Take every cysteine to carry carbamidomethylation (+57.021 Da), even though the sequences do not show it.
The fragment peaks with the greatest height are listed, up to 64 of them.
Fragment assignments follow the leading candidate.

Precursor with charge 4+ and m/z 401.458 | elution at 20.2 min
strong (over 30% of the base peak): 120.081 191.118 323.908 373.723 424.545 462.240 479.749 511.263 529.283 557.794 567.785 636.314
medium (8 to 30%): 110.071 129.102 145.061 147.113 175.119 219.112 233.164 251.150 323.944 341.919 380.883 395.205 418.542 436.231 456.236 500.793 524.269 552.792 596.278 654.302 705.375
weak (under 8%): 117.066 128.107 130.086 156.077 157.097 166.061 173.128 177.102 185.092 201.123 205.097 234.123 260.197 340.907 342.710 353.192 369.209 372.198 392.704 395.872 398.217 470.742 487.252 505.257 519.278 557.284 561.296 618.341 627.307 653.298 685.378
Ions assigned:
- y1 +R, 175.119
- y8^2+, 524.269
- y9^2+ +S, 567.785
- y10^2+ +H, 636.314
- y10^3+, 424.545
- y11^3+ +I, 462.240
- y12^3+ +F, 511.263
- b2 +AF, 219.112
- y10-H2O^2+, 627.307
- a2, 191.118
- int. SL-CO, 173.128
- int. SL, 201.123
- int. IH, 251.150
- int. FIH, 398.217
- imm H, 110.071
- imm F, 120.081
Best match: AFIHSSSLRYHER
Estimated confidence: confident, 99%
Runners-up: none found
Mods: none; Chemical formula: C71H107N23O20; Theoretical neutral mass: 1601.8063 Da; Intensity explained: 45%; Bonds covered: 6 of 12; Order not shown by the fragments: S6-E12

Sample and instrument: Sample details: run type: standard. The technique used to fragment the peptides was HCD. Sample: chemically synthesised peptides.